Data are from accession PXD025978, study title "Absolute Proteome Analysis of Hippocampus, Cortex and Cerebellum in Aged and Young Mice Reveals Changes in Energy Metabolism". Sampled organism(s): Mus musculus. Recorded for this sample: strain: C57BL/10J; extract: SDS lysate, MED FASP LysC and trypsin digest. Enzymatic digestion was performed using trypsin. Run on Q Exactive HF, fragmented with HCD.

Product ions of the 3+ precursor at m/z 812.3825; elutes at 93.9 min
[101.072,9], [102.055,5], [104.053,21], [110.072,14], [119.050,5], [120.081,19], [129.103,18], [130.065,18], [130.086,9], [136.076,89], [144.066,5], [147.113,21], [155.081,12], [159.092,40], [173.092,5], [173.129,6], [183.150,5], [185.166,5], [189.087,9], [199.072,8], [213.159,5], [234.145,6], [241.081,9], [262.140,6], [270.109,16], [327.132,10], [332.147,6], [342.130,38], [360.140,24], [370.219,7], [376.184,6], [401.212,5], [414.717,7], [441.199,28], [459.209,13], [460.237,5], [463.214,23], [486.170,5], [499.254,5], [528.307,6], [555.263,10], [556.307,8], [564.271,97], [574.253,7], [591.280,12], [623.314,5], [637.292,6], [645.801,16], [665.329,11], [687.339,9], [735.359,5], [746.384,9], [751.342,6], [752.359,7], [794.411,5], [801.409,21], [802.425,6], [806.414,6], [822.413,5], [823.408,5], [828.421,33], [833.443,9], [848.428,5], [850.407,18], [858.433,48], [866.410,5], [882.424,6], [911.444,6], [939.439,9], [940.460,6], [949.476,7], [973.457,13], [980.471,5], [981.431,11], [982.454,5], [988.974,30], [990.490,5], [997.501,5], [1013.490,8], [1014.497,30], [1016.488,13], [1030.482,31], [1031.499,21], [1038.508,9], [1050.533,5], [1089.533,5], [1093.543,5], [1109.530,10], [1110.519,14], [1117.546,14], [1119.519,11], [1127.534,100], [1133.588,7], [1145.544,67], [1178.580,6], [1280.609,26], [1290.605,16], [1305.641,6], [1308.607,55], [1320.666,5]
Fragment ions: 147.11 = y1, 262.14 = y2, 376.18 = y3, 463.21 = y4, 591.28 = y5, 801.41 = y7, 401.21 = y7++, 858.43 = y8, 973.46 = y9, 1030.48 = y10, 1127.53 = y11, 564.27 = y11++, 1290.61 = y12, 645.80 = y12++, 882.42 = y15++, 939.44 = y16++, 988.97 = y17++, 1038.51 = y18++, 144.07 = b1, 360.14 = b3, 459.21 = b4, 828.42 = b7, 414.72 = b7++, 1014.50 = b8, 1145.54 = b9, 1308.61 = b10, 129.10 = y1-H2O, 130.09 = y1-NH3, 574.25 = y5-NH3, 687.34 = y6-NH3, 1109.53 = y11-H2O, 1110.52 = y11-NH3, 555.26 = y11-H2O++, 637.29 = y12-NH3++, 241.08 = b2-H2O, 342.13 = b3-H2O, 441.20 = b4-H2O, 332.15 = a3, 1117.55 = a9, 1280.61 = a10, 155.08 = PG internal, 270.11 = PGD internal, 327.13 = PGDG internal, 370.22 = VNR internal, 101.07 = immonium Q, 104.05 = immonium M, 136.08 = immonium Y, 159.09 = immonium W
ID: [+42.0106]-TDTVVNRWMYPGDGPLQSNDK
Est. probability: 99%
Mods: acetylation on the N-terminus | Chemical formula: C105H159N29O36S | Monoisotopic mass: 2434.1223 Da | Cleavages seen: 18 of 20 | Protein: Rabphilin-3A (Rph3a, P47708) | Species: Mus musculus | Observed mass: 2434.126 Da | Stretches of unproven order: D2-T3, P15-L16